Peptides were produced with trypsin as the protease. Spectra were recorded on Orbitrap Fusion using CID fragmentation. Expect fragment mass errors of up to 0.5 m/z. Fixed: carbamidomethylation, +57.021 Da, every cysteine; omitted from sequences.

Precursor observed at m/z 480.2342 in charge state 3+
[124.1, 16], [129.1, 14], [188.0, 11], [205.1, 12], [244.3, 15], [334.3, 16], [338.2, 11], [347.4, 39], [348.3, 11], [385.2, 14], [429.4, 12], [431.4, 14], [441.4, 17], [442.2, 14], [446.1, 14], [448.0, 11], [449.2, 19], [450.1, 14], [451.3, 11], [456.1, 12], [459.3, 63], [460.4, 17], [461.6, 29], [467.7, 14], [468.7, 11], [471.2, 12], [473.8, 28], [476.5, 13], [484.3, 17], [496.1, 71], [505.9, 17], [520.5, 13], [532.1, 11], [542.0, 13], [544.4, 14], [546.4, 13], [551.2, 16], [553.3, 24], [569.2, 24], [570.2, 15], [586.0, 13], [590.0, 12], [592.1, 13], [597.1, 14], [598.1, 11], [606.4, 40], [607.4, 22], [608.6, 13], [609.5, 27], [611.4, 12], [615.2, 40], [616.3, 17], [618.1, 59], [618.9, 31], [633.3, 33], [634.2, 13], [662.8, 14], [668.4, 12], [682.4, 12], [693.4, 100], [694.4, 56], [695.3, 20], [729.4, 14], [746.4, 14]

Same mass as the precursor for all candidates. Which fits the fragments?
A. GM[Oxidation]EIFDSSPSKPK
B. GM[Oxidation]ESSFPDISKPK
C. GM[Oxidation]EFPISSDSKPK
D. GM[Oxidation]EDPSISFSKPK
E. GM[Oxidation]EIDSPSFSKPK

The peptide is GM[Oxidation]EDPSISFSKPK (D).

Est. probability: 99%
Annotation: y6+ 693.4; y9++ 496.1; y4+ 459.3; y11++ 618.1; y6+ M+1 694.4; y5+ 606.4; y6++ 347.4; b6+ 633.3; y10++ 553.3; b4+ 449.2; y4+ M+1 460.4; y2+ 244.3; b7+ 746.4; b6+ M+1 634.2; b2+ 205.1